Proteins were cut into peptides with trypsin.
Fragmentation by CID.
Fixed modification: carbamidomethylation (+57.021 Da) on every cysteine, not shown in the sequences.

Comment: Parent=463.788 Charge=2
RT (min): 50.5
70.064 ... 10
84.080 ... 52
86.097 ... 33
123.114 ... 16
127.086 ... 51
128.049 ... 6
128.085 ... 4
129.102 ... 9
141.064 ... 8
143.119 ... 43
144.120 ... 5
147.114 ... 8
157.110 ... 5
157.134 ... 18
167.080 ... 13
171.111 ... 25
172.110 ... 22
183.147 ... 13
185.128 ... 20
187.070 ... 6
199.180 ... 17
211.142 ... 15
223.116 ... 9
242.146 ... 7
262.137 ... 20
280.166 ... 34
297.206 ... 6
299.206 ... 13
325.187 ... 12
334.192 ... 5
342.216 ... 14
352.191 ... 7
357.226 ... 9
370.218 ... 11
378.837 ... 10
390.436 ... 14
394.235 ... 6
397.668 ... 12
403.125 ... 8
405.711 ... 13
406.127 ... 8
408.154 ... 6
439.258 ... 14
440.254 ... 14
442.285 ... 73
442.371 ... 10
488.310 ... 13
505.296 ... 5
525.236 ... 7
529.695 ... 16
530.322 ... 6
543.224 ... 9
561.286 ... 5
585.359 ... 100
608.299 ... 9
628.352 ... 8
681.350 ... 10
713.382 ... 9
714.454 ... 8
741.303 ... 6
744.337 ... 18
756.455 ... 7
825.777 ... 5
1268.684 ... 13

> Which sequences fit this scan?
* GLK(carb)PLLDK (0.90)

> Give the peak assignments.
147.114 (y1), 262.137 (y2), 488.310 (y4), 585.359 (y5), 756.455 (y6), 171.111 (b2), 342.216 (b3), 439.258 (b4), 129.102 (y1-H2O), 370.218 (y6-NH3 2+), 325.187 (b3-NH3), 143.119 (a2), 70.064 (immonium P), 84.080 (immonium K-NH3), 86.097 (immonium L/I)

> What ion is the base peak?
For m/z 585.359, the assignment is y5: the last 5 residues (PLLDK), charge 1+.

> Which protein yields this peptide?
Cytochrome B (norB, I3R6L7), residues 429 to 436.

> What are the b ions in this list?
b2, b3 and b4.

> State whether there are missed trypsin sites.
None.